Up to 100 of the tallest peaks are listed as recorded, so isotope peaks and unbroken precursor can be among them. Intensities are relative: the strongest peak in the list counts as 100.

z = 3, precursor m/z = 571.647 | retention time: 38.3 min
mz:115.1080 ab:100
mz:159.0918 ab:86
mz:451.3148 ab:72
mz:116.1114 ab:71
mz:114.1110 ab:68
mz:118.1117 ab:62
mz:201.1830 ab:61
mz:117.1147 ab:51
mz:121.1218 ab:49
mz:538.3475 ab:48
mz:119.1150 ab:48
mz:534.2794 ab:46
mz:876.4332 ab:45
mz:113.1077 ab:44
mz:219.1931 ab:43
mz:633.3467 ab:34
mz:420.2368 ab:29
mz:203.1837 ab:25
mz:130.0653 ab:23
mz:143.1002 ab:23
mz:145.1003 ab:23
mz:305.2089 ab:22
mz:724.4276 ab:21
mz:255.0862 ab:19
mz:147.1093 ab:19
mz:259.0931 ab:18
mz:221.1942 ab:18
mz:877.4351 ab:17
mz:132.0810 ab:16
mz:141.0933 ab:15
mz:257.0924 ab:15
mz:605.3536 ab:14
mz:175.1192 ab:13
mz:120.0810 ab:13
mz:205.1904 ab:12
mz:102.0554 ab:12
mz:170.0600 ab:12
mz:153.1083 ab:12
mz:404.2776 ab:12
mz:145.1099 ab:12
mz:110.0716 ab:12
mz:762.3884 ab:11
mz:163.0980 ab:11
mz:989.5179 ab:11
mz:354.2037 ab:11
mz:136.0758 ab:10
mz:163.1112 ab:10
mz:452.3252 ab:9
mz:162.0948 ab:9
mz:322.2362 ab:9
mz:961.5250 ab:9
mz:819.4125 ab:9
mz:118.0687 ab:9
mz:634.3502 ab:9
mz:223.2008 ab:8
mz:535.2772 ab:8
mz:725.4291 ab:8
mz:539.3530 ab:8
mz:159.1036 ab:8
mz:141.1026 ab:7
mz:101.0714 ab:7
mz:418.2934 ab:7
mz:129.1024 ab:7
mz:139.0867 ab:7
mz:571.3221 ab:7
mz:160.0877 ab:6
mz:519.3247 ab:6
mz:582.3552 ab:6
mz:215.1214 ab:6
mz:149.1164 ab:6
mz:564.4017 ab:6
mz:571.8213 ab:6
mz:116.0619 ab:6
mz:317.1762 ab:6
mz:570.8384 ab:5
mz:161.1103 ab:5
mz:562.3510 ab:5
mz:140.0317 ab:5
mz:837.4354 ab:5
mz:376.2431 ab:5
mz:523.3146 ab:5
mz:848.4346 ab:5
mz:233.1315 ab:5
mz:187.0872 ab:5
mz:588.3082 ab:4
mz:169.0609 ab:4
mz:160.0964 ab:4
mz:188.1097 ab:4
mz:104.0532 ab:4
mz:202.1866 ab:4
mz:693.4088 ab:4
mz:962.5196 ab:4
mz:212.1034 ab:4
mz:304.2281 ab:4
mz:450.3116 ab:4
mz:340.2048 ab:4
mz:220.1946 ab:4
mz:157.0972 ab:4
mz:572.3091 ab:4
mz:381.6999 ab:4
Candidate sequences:
1. (itraq8)-DNVEGGIWSK(itraq8) (confidence 0.99)
PTMs: an iTRAQ 8-plex tag on the N-terminus and an iTRAQ 8-plex tag on K10; Molecular formula: C62[13C]14H121N19[15N]2O23; Calculated monoisotopic mass: 1711.9355 Da; Backbone bonds with an ion: 9 of 9; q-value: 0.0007; Protein: Target of Nesh-SH3 (ABI3BP, Q7Z7G0); Residues: 196-205; Organism: Homo sapiens
Ions assigned:
| m/z | ion |
|---|---|
| 451.31 | y1 |
| 538.35 | y2 |
| 724.43 | y3 |
| 420.24 | b1 |
| 534.28 | b2 |
| 633.35 | b3 |
| 762.39 | b4 |
| 819.41 | b5 |
| 876.43 | b6 |
| 989.52 | b7 |
| 354.20 | y3-NH3(2+) |
| 605.35 | a3 |
| 848.43 | a6 |
| 961.53 | a7 |
| 102.06 | immonium E |
| 159.09 | immonium W |
| 305.21 | whole tag |
| 113.11 | reporter |
| 114.11 | reporter |
| 115.11 | reporter |
| 116.11 | reporter |
| 117.11 | reporter |
| 118.11 | reporter |
| 119.12 | reporter |
| 121.12 | reporter |
| 160.10 | immonium W 13C |
| 539.35 | y2 13C |
| 634.35 | b3 13C |
| 725.43 | y3 13C |
| 877.44 | b6 13C |

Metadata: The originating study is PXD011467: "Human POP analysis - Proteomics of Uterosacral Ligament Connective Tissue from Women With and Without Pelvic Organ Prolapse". Source organism: Homo sapiens. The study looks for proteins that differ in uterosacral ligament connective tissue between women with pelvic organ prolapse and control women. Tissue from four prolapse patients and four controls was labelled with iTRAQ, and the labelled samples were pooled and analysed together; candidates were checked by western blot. Recorded for this sample: material: uterosacral ligament connective tissue. Digestion protease: trypsin. The mass spectrometer was Q Exactive.